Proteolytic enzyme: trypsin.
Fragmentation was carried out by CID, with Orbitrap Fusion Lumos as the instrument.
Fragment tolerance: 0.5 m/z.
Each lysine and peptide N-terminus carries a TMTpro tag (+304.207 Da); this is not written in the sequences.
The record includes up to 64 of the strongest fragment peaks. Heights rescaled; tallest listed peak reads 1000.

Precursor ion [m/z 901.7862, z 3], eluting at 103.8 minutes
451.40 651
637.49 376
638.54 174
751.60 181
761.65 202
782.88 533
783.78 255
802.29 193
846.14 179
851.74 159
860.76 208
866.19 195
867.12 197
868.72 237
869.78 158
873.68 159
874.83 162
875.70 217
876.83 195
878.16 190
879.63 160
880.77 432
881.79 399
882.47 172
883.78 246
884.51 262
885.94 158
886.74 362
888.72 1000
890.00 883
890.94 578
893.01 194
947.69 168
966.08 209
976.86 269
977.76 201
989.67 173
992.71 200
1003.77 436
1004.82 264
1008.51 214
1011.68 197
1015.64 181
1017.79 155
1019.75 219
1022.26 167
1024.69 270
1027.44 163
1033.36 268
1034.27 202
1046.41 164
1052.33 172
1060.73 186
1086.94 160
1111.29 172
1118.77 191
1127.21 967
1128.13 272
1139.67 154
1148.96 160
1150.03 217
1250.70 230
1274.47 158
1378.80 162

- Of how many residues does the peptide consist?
  16 residues long.

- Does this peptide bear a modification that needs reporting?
  No modifications to list.

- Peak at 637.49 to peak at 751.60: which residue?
  The difference is 114.11, which corresponds to asparagine (N), residue mass 114.04.

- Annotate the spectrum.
  451.40 (y1+) | 637.49 (y2+) | 751.60 (y3+) | 1008.51 (y5+) | 1139.67 (y6+) | 1250.70 (b8+) | 1378.80 (b9+) | 782.88 (b10++) | 1127.21 (b15++) | 638.54 (y2+ iso1)

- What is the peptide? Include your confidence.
  QFNENEAIQWMQENWK (very high)

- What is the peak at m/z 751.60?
  The peak at m/z 751.60 is assigned to y3+, which represents the last 3 residues (NWK), charge 1+.